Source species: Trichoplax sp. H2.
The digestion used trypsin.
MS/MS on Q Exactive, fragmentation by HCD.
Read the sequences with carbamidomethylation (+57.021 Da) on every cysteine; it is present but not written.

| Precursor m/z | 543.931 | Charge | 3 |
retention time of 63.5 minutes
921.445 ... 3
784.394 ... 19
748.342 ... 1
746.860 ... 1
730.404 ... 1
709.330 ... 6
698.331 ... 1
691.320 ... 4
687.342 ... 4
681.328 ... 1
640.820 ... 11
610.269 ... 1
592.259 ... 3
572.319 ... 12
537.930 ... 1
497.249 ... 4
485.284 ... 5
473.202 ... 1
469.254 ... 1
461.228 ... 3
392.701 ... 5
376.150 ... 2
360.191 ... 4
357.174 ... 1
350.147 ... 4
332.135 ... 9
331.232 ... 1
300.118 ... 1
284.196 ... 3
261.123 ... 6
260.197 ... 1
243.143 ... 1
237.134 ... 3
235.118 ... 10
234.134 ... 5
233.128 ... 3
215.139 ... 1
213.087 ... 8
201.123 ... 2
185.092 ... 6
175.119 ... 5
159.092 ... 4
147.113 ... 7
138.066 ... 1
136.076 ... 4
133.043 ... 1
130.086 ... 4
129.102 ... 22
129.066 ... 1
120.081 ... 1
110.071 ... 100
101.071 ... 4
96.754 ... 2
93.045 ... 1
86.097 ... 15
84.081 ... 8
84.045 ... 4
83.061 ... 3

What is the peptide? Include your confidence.
HPDPYVHPDSPGGVR
Estimated probability: 0.99
Other contenders: -

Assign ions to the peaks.
y1: 175.119
y5: 485.284
y5++: 243.143
y6: 572.319
y7: 687.342
y8: 784.394
y8++: 392.701
y9: 921.445
y9++: 461.228
y12++: 640.820
y13++: 698.331
y14++: 746.860
b2: 235.118
b3: 350.147
b5: 610.269
b6: 709.330
b3-H2O: 332.135
b5-H2O: 592.259
b6-H2O: 691.320
parent-H2O+++: 537.930
internal SP: 185.092
internal PD: 213.087
internal PY-CO: 233.128
internal VH: 237.134
internal PY: 261.123
internal PDS: 300.118
internal PYV: 360.191
internal DPY: 376.150
internal PDPY: 473.202
internal PYVH: 497.249
Imm-H: 110.071
Imm-Y: 136.076

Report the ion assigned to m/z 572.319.
m/z 572.319, ion y6, the last 6 residues (SPGGVR), charge 1+.

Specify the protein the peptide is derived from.
NADH dehydrogenase [ubiquinone] 1 beta subcomplex subunit 9 (TRIADDRAFT_8831, B3RZJ6, Trichoplax adhaerens), residues 65 to 79.

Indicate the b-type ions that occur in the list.
b2, b3, b5 and b6.

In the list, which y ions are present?
y1, y5, y6, y7, y8, y9, y12, y13 and y14.